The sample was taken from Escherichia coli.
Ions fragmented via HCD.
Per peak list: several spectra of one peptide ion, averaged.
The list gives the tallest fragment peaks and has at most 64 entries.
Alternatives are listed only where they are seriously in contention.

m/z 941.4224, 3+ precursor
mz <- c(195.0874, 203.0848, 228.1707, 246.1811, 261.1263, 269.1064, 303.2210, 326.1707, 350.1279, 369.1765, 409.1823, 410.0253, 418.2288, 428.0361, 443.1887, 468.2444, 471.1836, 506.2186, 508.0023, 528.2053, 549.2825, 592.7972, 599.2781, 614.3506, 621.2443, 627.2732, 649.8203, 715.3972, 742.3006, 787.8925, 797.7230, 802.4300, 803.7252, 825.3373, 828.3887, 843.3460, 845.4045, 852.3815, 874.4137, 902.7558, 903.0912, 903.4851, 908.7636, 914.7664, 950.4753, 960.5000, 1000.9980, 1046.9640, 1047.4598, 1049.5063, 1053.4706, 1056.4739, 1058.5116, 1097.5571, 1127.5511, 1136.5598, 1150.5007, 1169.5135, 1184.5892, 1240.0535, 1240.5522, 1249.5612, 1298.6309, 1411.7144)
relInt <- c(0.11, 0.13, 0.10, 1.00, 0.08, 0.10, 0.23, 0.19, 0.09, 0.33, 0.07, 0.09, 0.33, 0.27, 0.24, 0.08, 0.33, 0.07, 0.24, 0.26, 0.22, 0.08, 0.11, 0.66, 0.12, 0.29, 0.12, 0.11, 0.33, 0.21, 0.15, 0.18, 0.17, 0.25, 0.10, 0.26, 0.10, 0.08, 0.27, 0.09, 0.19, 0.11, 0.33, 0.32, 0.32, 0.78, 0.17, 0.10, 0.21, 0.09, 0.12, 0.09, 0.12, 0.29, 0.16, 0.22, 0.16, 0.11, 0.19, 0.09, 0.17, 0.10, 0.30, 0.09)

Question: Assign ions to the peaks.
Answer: 246.1811 (y2), 418.2288 (y4), 614.3506 (y6), 715.3972 (y7), 802.4300 (y8), 903.4851 (y9), 960.5000 (y10), 1097.5571 (y11), 549.2825 (y11++), 1184.5892 (y12), 592.7972 (y12++), 1298.6309 (y13), 649.8203 (y13++), 1411.7144 (y14), 787.8925 (y15++), 845.4045 (y16++), 950.4753 (y18++), 203.0848 (b2), 471.1836 (b4), 528.2053 (b5), 627.2732 (b6), 742.3006 (b7), 228.1707 (y2-H2O), 1049.5063 (y20-H3PO4++), 1127.5511 (y22-H3PO4++), 825.3373 (b8-H3PO4), 1150.5007 (b11-H3PO4), 1240.0535 (b24-H3PO4++), 443.1887 (a4), 599.2781 (a6), 908.7636 (prec-H3PO4+++), 195.0874 (internal-HG), 269.1064 (internal-MH), 326.1707 (internal-PID), 369.1765 (internal-PVGD), 409.1823 (internal-HGVD), 468.2444 (internal-PVGDV), 506.2186 (internal-DYLN), 1240.5522 (b24-H3PO4++ M+1)

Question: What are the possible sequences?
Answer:
#1 MAMHGVDT[+79.9663]PIDYLNSHGTSTPVGDVK (confidence 0.99)

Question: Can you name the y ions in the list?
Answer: y2, y4, y6, y7, y8, y9, y10, y11, y12, y13, y14, y15, y16 and y18.

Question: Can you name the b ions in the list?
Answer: b2, b4, b5, b6 and b7.

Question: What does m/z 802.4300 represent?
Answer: m/z 802.4300 is y8: the last 8 residues (STPVGDVK), charge 1+.